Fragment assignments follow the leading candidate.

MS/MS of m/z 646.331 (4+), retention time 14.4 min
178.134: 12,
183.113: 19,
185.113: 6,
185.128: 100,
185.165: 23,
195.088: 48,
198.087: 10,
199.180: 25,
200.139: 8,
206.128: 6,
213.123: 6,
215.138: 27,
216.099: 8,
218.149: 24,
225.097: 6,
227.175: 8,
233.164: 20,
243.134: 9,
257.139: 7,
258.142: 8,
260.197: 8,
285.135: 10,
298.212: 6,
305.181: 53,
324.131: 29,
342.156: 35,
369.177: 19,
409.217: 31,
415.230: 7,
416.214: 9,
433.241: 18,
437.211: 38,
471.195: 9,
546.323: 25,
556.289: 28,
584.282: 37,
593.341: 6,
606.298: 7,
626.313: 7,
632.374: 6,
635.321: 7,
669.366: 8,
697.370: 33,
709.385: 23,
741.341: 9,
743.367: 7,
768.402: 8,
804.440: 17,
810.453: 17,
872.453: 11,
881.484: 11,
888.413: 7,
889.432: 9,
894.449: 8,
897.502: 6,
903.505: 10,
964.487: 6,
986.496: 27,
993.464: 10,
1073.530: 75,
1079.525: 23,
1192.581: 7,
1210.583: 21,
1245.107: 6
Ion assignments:
y(2)	218.149
y(3)	305.181
y(4)	433.241
y(5)	546.323
y(6)	709.385
y(7)	872.453
y(8)	986.496
y(9)	1073.530
y(10)	1210.583
b(2)	185.128
b(3)	298.212
b(7)	768.402
b(8)	881.484
y(2)-H2O	200.139
y(4)-H2O	415.230
y(4)-NH3	416.214
y(10)-H2O	1192.581
internal EGH	324.131
internal GHF	342.156
internal LEGH	437.211
internal EGHF	471.195
Best candidate: ALLEGHFLLSSGFHSNYYLQSAK (firm, 99%)
Elemental formula: C120H176N30O34
Calculated monoisotopic mass: 2581.2965 Da
Explained intensity: 48%
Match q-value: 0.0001
Taxon: Helicobacter pylori

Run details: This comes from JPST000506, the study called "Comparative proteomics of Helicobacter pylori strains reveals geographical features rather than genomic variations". Recorded for this sample: organism: Helicobacter pylori. Protease: trypsin.